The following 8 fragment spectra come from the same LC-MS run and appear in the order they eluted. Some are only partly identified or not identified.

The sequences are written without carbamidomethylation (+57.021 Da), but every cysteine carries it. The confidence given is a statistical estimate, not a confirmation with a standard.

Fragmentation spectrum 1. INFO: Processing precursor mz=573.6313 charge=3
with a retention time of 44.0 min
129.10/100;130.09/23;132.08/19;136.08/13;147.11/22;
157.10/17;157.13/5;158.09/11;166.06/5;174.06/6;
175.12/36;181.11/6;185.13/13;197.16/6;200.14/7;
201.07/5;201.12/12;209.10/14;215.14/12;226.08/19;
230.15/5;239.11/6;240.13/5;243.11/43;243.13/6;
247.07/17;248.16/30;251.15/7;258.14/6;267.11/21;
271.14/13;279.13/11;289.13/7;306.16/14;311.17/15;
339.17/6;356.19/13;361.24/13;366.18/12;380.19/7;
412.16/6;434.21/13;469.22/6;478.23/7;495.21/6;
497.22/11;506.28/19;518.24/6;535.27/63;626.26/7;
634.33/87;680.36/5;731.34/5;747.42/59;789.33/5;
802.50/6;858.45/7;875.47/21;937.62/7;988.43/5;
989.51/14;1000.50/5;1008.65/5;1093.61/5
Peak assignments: nothing assigned
Match: unknown
Observed mass: 1717.872 Da

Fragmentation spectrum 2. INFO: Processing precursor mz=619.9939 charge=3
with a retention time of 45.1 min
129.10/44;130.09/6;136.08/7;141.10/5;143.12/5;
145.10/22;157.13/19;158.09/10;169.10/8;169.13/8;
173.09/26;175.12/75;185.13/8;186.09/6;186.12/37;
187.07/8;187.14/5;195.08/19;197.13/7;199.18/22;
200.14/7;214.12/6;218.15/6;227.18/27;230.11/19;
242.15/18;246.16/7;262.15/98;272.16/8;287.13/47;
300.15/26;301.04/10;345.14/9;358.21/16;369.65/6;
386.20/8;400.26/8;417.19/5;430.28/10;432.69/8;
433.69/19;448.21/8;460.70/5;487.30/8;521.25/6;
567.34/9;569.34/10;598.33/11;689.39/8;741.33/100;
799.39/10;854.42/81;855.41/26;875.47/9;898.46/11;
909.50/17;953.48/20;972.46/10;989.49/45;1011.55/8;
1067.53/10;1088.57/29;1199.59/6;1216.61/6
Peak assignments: 158.09 = y(1)-NH3 | 175.12 = y(1) | 230.11 = b(2) | 262.15 = y(2) | 300.15 = internal-DAI | 345.14 = b(3) | 448.21 = y(4) | 689.39 = y(6) | 875.47 = y(8) | 972.46 = y(9)-NH3 | 989.49 = y(9) | 1088.57 = y(10) | 1199.59 = y(11)-NH3 | 1216.61 = y(11)
Match: TQDAILQVNDAK[+14.0157]VADSR - moderate; alternatively TQDAILQVND[+14.0157]AKVADSR - very weak; alternatively TQDAILQVNDAKVAD[+14.0157]SR - very weak
Protein: Probable periplasmic serine endoprotease DegP-like (HYPDE_31993, N0B510)
Residues: 362-378
Observed mass: 1856.960 Da

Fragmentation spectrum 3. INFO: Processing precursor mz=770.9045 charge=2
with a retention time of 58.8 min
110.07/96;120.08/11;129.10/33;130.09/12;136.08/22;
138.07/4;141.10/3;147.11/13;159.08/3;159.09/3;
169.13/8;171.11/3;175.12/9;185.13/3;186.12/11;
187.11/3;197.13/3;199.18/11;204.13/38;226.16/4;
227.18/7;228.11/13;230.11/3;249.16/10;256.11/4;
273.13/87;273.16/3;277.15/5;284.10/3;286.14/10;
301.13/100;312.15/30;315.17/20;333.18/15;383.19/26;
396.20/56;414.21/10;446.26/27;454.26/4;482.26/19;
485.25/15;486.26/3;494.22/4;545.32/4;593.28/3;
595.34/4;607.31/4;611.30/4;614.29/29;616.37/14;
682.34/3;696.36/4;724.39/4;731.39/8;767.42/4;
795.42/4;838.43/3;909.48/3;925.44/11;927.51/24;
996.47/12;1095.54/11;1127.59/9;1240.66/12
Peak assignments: 110.07 = imm. H | 129.10 = y(1)-H2O | 130.09 = y(1)-NH3 | 136.08 = imm. Y | 147.11 = y(1) | 169.13 = internal-PV-CO | 185.13 = internal-LA | 197.13 = internal-PV | 249.16 = internal-YL-CO | 273.13 = a(2) | 277.15 = internal-YL | 286.14 = internal-VDA | 301.13 = b(2) | 312.15 = internal-PVD | 383.19 = internal-PVDA | 396.20 = b(3)-H2O | 414.21 = b(3) | 485.25 = b(4) | 545.32 = y(5) | 614.29 = b(5) | 616.37 = y(6) | 731.39 = y(7) | 925.44 = b(8) | 927.51 = y(9) | 996.47 = b(9) | 1127.59 = y(11)
Match: HYLAEPVDAALE[+14.0157]AK - strong
Precursor error: +0.7 ppm
Share of listed intensity explained: 69%
Protein: Squalene-hopene/tetraprenyl-beta-curcumene cyclase (SAMN04488557_2543, A0A1I7NKX1)
Residues: 66-79
Observed mass: 1539.794 Da

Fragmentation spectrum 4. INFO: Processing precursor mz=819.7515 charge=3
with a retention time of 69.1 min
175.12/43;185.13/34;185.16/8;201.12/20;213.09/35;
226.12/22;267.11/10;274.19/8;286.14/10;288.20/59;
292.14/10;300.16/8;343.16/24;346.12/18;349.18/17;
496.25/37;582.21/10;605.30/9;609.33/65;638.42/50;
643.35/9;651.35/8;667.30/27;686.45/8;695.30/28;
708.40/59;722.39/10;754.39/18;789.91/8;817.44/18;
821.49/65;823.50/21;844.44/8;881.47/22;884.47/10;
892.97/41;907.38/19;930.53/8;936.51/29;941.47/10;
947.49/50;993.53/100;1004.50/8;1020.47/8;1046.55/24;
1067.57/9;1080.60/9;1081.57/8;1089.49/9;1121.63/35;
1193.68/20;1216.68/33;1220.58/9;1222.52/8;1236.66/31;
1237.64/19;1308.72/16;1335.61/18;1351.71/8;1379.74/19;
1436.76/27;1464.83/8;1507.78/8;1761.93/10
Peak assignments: 175.12 = y(1) | 185.13 = b(2) | 201.12 = internal-IS | 213.09 = internal-PD | 267.11 = internal-EH | 286.14 = internal-GDI | 349.18 = y(3) | 496.25 = y(4) | 609.33 = y(5) | 667.30 = a(6) | 695.30 = b(6) | 708.40 = y(6) | 821.49 = y(7) | 881.47 = y(16) 2+ | 907.38 = b(8) | 936.51 = y(8) | 993.53 = y(9) | 1020.47 = b(9) | 1089.49 = b(10)-H2O | 1121.63 = y(10) | 1220.58 = b(11) | 1236.66 = y(11) | 1335.61 = b(12) | 1436.76 = y(13) | 1761.93 = y(16)
Match: IAEN[+0.9840]EHPDISLDKGDIVIFSSR picked at isotope +1 - strong
Share of listed intensity explained: 54%
Protein: Ribonuclease J (SAMN04488557_2052, A0A1I7NG11)
Residues: 324-345
Observed mass: 2456.233 Da (M+1 peak)

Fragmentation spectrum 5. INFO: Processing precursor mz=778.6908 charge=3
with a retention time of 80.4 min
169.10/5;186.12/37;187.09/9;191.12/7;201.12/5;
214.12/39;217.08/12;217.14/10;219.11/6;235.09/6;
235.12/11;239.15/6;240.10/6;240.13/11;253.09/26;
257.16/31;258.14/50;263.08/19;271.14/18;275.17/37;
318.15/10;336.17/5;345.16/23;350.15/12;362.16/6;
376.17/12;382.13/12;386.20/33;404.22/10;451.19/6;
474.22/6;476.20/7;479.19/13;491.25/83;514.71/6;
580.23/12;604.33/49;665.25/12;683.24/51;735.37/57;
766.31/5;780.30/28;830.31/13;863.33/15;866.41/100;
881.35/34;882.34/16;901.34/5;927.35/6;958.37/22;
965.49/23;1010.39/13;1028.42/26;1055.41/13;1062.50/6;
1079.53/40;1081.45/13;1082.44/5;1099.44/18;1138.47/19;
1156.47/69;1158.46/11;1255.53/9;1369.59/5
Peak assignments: 253.09 = b(2) | 345.16 = y(6)-H2O 2+ | 382.13 = b(3) | 474.22 = y(4)-NH3 | 491.25 = y(4) | 683.24 = b(5) | 830.31 = b(6) | 958.37 = b(8)
Match: HDEWDFAGVNVIMLSEQTDK - moderate
Observed mass: 2333.051 Da

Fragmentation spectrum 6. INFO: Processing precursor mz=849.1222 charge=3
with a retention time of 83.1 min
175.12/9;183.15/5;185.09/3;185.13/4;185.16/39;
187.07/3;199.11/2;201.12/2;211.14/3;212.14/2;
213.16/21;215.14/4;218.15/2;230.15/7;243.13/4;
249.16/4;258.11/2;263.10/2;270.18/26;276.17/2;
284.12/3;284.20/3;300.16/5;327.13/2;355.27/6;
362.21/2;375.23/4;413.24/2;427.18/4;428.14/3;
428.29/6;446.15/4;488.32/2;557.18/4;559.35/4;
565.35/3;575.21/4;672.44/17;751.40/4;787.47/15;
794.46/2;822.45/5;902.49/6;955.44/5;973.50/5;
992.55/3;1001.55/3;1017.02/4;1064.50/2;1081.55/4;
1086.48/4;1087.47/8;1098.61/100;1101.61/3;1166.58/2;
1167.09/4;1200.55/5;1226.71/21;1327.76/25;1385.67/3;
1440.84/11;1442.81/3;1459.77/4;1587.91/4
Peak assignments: 175.12 = y(1) | 185.13 = internal-IA | 185.16 = a(2) | 187.07 = internal-AD | 201.12 = internal-VT | 212.14 = internal-TK-H2O | 213.16 = b(2) | 215.14 = internal-LT | 230.15 = internal-TK | 243.13 = internal-LE | 263.10 = internal-DF | 270.18 = b(3) | 276.17 = y(2) | 284.20 = internal-LGL | 300.16 = internal-GLE | 362.21 = internal-FLT | 375.23 = y(3) | 413.24 = internal-LGLE | 427.18 = internal-PVDD | 488.32 = y(4) | 559.35 = y(5) | 672.44 = y(6) | 787.47 = y(7) | 794.46 = y(14) 2+ | 902.49 = y(8) | 1001.55 = y(9) | 1017.02 = y(19) 2+ | 1081.55 = y(20) 2+ | 1098.61 = y(10) | 1226.71 = y(11) | 1327.76 = y(12) | 1440.84 = y(13) | 1587.91 = y(14)
Match: VLGLESGADDFLTKPVDDIALVTR picked at isotope +1 - very strong
Share of listed intensity explained: 76%
Protein: diguanylate cyclase (SAMN04488557_0969, A0A1I7N133)
Residues: 92-115
Observed mass: 2544.345 Da (M+1 peak)

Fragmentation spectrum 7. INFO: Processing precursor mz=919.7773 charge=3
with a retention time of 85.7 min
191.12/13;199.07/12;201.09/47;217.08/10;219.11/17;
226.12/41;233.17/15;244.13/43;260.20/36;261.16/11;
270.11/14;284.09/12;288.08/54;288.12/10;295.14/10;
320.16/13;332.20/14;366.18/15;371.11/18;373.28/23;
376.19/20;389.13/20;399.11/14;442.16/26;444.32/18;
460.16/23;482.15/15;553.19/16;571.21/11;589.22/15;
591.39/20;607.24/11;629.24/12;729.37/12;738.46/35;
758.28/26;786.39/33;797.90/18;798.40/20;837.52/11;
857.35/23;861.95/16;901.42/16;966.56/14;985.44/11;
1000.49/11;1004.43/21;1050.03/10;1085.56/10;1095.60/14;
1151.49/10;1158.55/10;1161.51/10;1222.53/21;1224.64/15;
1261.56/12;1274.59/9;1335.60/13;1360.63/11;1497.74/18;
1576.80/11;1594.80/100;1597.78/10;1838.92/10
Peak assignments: 201.09 = b(2) | 260.20 = y(2) | 288.08 = internal-N[+0.9840]GD | 288.12 = a(3) | 320.16 = internal-TAF | 332.20 = internal-AFL | 366.18 = internal-FFA | 373.28 = y(3) | 376.19 = internal-FLD | 389.13 = internal-N[+0.9840]GDT | 444.32 = y(4) | 571.21 = b(6)-H2O | 589.22 = b(6) | 591.39 = y(5) | 629.24 = internal-PGSEEE | 738.46 = y(6) | 797.90 = y(14) 2+ | 798.40 = y(14) 2+ isotope | 837.52 = y(7) | 861.95 = y(15) 2+ | 966.56 = y(8) | 1095.60 = y(9) | 1224.64 = y(10) | 1497.74 = y(13) | 1576.80 = y(14)-H2O | 1594.80 = y(14)
Match: AEN[+0.9840]GDTAFLDKPGSEEEEVFFALLK - weak
Observed mass: 2756.310 Da

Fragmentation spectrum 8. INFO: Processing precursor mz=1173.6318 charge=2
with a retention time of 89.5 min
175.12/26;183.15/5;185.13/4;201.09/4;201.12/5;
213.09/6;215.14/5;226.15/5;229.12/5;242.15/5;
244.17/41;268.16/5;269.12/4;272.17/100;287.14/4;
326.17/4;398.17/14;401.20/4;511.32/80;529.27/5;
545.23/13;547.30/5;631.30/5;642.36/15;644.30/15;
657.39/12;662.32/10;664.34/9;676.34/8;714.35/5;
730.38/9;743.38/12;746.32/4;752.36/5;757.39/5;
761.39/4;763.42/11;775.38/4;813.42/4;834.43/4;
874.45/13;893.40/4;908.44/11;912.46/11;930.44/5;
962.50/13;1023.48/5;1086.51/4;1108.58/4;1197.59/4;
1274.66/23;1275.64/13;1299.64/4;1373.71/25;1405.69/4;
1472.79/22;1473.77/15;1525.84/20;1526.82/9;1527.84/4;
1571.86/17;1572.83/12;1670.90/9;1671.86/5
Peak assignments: 185.13 = b(2) | 226.15 = y(2)-H2O | 244.17 = y(2) | 268.16 = internal-PGL | 401.20 = internal-TGEI | 511.32 = y(5) | 642.36 = y(6) | 874.45 = y(8) | 1274.66 = y(12) | 1373.71 = y(13) | 1472.79 = y(14) | 1571.86 = y(15)
Match: LAAGAEFIVVVTGEIMTMPGLPK picked at isotope +2 - strong
Share of listed intensity explained: 34%
Observed mass: 2345.249 Da (M+2 peak)

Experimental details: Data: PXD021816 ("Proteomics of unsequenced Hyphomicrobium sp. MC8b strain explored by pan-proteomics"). Source species: Hyphomicrobium sp. MC8b. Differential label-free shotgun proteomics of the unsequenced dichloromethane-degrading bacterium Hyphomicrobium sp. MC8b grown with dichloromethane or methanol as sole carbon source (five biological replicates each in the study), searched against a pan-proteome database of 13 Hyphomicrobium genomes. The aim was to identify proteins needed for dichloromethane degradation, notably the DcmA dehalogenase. Experimental condition: strain: MC8b; material: cells; medium: mineral minimal medium; time: exponential phase; genome: PRJEB40967. For digestion, trypsin was used. Measured on Q Exactive HF.